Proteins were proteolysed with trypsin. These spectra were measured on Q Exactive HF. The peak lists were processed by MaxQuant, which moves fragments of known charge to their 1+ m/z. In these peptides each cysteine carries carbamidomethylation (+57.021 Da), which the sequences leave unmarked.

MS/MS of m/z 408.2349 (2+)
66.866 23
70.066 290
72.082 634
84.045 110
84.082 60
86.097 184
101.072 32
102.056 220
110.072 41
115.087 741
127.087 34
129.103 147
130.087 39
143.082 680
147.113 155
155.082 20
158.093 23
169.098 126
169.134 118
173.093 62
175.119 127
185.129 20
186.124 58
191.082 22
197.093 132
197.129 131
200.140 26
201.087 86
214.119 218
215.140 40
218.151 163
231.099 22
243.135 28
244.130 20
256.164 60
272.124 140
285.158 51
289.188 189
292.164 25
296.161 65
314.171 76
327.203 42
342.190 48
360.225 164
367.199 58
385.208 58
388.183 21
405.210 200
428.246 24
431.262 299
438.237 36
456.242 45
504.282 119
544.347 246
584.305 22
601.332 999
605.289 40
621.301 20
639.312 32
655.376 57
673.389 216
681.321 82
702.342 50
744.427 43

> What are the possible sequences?
AAELAAAAK (99%)

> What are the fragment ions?
ion	m/z
y1	147.113
y2	218.151
y3	289.188
y4	360.225
y5	431.262
y6	544.347
y7	673.389
y8	744.427
b2	143.082
b3	272.124
b4	385.208
b5	456.242
y1-18	129.103
y1-17	130.087
y2-18	200.140
y7-18	655.376
b4-18	367.199
b5-18	438.237
a2	115.087
a3	244.130
int(AE-28)	173.093
int(LA)	185.129
int(AE)	201.087
int(AAA)	214.119
int(EL-28)	215.140
int(EL)	243.135
int(LAA)	256.164
int(AAAA)	285.158
int(AEL-18)	296.161
int(AEL)	314.171
int(LAAA)	327.203
imm. E-18	84.045
imm. K-17	84.082
imm. L/I	86.097
imm. E	102.056

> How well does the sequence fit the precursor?
Theoretical m/z = 408.2347, thus error = +0.5 ppm.